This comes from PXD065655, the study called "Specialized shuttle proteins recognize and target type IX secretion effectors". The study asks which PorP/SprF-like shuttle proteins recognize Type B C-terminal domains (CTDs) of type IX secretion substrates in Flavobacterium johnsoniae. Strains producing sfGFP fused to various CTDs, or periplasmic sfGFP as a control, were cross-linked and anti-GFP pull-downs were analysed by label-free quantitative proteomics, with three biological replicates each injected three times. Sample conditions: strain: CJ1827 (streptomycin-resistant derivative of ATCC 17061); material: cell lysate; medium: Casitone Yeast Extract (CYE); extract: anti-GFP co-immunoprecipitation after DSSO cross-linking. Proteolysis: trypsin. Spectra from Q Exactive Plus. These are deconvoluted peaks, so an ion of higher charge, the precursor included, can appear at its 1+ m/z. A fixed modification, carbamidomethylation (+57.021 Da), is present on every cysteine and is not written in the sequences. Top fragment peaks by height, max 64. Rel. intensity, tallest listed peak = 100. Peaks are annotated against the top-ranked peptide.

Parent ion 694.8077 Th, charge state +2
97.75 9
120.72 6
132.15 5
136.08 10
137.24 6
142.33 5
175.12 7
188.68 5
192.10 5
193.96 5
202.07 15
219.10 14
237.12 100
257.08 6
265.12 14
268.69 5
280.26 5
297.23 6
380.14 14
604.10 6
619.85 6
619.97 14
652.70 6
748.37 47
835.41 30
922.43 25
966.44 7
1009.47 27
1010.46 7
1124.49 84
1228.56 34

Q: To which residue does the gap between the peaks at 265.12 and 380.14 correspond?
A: The peaks are 115.02 apart, matching aspartate (D) with residue mass 115.03.

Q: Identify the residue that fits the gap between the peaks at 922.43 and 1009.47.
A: Gap: 87.04 | Match: serine (S) | Residue mass: 87.03

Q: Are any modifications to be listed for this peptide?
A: No.

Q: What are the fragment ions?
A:
- 175.12: y1
- 748.37: y6
- 835.41: y7
- 922.43: y8
- 1009.47: y9
- 1124.49: y10
- 265.12: b2
- 380.14: b3
- 237.12: a2
- 136.08: immonium Y

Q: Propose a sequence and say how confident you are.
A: TYDSSSPNFTNR 0.99

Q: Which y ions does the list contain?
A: y1, y6, y7, y8, y9 and y10.

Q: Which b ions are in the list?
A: b2 and b3.

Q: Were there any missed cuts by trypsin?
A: No site was missed.

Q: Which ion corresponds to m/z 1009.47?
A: That's y9 at m/z 1009.47, in other words the last 9 residues (SSSPNFTNR), charge 1+.